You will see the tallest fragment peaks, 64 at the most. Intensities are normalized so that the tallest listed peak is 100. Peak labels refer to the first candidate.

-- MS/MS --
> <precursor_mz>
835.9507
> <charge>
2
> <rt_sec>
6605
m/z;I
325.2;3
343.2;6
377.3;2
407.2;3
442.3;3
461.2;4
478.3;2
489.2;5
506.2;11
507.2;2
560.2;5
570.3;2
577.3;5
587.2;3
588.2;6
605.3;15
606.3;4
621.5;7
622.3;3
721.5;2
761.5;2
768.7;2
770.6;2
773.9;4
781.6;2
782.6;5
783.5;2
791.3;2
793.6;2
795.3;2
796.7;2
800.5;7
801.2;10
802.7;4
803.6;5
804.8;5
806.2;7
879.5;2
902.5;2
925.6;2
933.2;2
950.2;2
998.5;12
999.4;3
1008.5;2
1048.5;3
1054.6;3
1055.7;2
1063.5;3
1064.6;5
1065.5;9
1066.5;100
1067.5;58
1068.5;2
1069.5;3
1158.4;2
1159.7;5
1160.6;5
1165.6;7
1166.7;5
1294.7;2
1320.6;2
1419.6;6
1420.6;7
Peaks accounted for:
y9 1066.5
y10 1165.6
y11 1294.7
b4 506.2
b5 605.3
b11 1320.6
b12 1419.6
y9-H2O 1048.5
b4-NH3 489.2
b5-H2O 587.2
b5-NH3 588.2
a4 478.3
a5 577.3
b4 isotope 507.2
b5 isotope 606.3
y9 isotope 1067.5
y10 isotope 1166.7
b12 isotope 1420.6
Putative peptide: VYNEVPTFQLEVPK[Label:13C(6)15N(2)]
P(correct): 99%
Modified residues: a heavy SILAC label on K14
Calculated monoisotopic mass: 1669.8807 Da
Share of listed intensity explained: 58%
Cleavages seen: 5 of 13
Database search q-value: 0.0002
Species: Homo sapiens
Measured neutral mass: 1669.887 Da
Stretches of unproven order: V1-N3, P6-E11, P13-K14

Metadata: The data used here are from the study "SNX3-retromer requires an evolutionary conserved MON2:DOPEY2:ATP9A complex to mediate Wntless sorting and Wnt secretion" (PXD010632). Source species: Homo sapiens. The sample: strain: RPE-1; material: cell lysate; extract: GFP nanotrap immunoprecipitation; silac channels: GFP (light), GFP-SNX3 (medium), GFP-SNX12 (heavy). Cleavage enzyme: trypsin. Data were collected with CID fragmentation on LTQ Orbitrap Velos. Fragment m/z values are accurate only to about 0.5.